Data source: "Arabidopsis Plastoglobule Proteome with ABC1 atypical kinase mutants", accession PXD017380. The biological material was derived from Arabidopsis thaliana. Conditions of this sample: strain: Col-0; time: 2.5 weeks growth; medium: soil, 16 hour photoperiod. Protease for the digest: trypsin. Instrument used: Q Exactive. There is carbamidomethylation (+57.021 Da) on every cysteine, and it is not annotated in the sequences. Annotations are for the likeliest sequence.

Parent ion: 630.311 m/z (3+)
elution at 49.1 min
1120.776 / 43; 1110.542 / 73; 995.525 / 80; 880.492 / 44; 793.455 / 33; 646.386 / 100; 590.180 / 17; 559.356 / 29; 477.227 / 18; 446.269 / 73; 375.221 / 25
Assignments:
y(6) 646.386
y(9) 995.525
y(10) 1110.542
y(4) 446.269
y(8) 880.492
y(7) 793.455
y(5) 559.356
Possible peptides:
* (ac)-AGVAFGSFDDSFSLASLR, probability 0.90
Molecular formula: C85H125N21O28 | Calculated monoisotopic mass: 1887.9003 Da | Share of listed intensity explained: 81% | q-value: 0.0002 | Precursor neutral mass: 1887.911 Da | Stretches of unproven order: A1-F8, A15-R18